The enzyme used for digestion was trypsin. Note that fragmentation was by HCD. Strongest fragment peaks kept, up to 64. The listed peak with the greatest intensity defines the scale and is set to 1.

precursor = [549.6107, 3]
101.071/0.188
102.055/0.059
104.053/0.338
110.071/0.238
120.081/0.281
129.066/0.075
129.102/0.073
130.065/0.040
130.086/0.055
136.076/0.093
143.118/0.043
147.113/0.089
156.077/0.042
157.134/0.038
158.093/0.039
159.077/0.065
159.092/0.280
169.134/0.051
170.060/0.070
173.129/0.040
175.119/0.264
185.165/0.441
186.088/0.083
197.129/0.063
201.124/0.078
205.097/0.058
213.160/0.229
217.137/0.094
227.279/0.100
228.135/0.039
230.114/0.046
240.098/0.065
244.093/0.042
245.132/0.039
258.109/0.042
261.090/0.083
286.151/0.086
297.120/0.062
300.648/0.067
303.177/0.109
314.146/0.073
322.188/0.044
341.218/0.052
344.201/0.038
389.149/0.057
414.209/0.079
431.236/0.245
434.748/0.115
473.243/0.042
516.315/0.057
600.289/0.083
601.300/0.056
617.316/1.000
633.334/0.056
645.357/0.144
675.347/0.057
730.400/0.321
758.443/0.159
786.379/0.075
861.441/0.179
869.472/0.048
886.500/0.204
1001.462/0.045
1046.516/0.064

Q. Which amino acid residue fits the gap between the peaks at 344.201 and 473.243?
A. The gap comes to 129.042. The residue that fits is glutamate (E), residue mass 129.043.

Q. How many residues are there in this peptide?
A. Residues: 13.

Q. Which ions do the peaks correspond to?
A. y1 (175.119); y2 (303.177); y3 (431.236); y4 (617.316); y5 (730.400); y6 (861.441); y8 (1046.516); b2 (213.160); b3 (344.201); b4 (473.243); b5 (601.300); b7 (786.379); y1-NH3 (158.093); y2-NH3 (286.151); y3-NH3 (414.209); y4-NH3 (600.289); y4-NH3^2 (300.648); a2 (185.165); internal QG (186.088); internal LM-CO (217.137); internal EQ-CO (230.114); internal EQ-H2O (240.098); internal LM (245.132); internal EQ (258.109); internal ME (261.090); internal QGQ (314.146); internal MEQ (389.149); imm(Q) (101.071); imm(E) (102.055); imm(M) (104.053); imm(W) (159.092)

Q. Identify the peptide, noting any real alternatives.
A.
1. VLMEQGQMIWQQR: near certain, 99%

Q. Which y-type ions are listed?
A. y1, y2, y3, y4, y5, y6 and y8.

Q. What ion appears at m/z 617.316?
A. The annotation at m/z 617.316 is y4, which stands for the last 4 residues (WQQR), charge 1+.

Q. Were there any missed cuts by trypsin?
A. Missed cleavages: none.